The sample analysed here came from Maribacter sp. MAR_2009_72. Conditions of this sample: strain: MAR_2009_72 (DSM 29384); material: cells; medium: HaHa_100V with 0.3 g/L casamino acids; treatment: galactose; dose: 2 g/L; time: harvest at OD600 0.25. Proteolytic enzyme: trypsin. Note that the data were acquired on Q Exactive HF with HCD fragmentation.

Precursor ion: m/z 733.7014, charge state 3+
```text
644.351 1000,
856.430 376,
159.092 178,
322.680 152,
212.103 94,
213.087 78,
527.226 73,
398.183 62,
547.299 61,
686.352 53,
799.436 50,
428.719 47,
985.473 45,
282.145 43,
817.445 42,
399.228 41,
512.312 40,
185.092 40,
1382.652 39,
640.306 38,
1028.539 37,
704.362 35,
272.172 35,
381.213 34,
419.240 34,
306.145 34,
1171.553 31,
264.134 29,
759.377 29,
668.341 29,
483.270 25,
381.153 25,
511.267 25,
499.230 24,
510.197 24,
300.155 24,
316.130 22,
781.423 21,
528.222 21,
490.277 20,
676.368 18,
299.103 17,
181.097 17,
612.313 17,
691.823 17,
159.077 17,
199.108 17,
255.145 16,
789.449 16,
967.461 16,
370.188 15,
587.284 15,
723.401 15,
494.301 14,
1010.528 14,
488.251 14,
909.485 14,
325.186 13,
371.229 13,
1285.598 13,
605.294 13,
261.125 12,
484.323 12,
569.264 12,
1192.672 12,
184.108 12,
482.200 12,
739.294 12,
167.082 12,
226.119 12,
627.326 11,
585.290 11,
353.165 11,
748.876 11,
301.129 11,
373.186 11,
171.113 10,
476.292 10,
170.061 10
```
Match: TGFPTTVLPNWEPDPGAFPR
Confidence: 0.99
Modified residues: none | Chemical formula: C103H147N25O29 | Monoisotopic mass: 2198.0797 Da | Error: +1.2 ppm | Explained intensity: 84%
Matched peaks: y2 272.172, y3 419.240, y4 490.277, y5 547.299, y6 644.351, y6^2 322.680, y7 759.377, y8 856.430, y8^2 428.719, y9 985.473, y10 1171.553, y11 1285.598, y12 1382.652, y12^2 691.823, b2 159.077, b3 306.145, b6 605.294, b7 704.362, b8 817.445, b10 1028.539, y2-NH3 255.145, y6-NH3 627.326, y9-H2O 967.461, b6-H2O 587.284, b7-H2O 686.352, b8-H2O 799.436, b10-H2O 1010.528, a7 676.368, a8 789.449, internal PT-CO 171.113, internal PT-H2O 181.097, internal PN-CO 184.108, internal PD-CO 185.092, internal PT 199.108, internal PN 212.103, internal PD 213.087, internal PGA 226.119, internal PTT-H2O 282.145, internal PTT 300.155, internal NW 301.129, internal WE 316.130, internal LPN 325.186, internal PGAF 373.186, internal PNW 398.183, internal LPNW 511.267, internal PTTVL 512.312, internal PNWE 527.226, imm(W) 159.092